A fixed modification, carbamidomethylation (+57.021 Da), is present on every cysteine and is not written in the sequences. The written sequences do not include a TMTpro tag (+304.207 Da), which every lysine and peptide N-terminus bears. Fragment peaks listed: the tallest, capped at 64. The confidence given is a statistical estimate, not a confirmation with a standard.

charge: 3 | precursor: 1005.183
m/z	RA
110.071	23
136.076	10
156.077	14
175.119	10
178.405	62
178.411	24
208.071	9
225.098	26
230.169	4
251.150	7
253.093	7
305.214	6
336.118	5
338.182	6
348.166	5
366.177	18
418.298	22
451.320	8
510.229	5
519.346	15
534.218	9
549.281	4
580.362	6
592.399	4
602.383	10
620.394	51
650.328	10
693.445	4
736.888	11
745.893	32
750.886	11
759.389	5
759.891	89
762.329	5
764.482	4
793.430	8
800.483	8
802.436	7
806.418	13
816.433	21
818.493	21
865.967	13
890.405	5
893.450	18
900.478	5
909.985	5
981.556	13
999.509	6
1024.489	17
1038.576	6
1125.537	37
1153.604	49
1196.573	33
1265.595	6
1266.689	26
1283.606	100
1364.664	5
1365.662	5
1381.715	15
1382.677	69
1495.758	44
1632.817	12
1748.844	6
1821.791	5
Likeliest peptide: LTTPTYGDLN(+0.98)HLVSATMSGVTTCLR
Confidence: confident, 99%
Not ruled out: nothing close
Modified residues: deamidation on N10
Matched intensity: 78%
Backbone bonds with an ion: 20 of 24
Precursor neutral mass: 3012.527 Da
Residues the ladder does not order: P4-T5, G19-V20, T22-L24
Fragment ions:
- y1, 175.12
- y4, 549.28
- y5, 650.33
- y7, 806.42
- y8, 893.45
- y9, 1024.49
- y10, 1125.54
- y11, 1196.57
- y12, 1283.61
- y13, 1382.68
- y14, 1495.76
- y15, 1632.82
- b1, 418.30
- b2, 519.35
- b3, 620.39
- b5, 818.49
- b6, 981.56
- b7, 1038.58
- b8, 1153.60
- b9, 1266.69
- b10, 1381.72
- b11^2, 759.89
- b12^2, 816.43
- b13^2, 865.97
- y12-H2O, 1265.60
- b3-H2O, 602.38
- b5-H2O, 800.48
- b11-H2O^2, 750.89
- b14-H2O^2, 900.48
- a3, 592.40
- precursor-NH3^3, 999.51
- N(+0.98)H-CO internal, 225.10
- HL internal, 251.15
- N(+0.98)H internal, 253.09
- YGD internal, 336.12
- LN(+0.98)H internal, 366.18
- PTYGD internal, 534.22
- H immonium, 110.07
- Y immonium, 136.08
- intact tag, 305.21

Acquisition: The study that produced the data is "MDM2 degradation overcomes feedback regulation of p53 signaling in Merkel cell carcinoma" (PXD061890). Species sampled: Homo sapiens. The study tests whether degrading MDM2 (KTX-049, KT-253) activates p53 more potently than inhibiting it (DS-3032) in Merkel cell carcinoma. In this dataset, virus-positive MCC cell lines MKL-1 and WaGa were treated in triplicate with DMSO, KTX-049 or DS-3032 for 1 or 24 h. Their proteomes were profiled by TMT multiplexing, with each run being one fraction of a cell-line plex. The protease here was trypsin. The measurements used Orbitrap Fusion Lumos as the mass spectrometer and HCD for fragmentation.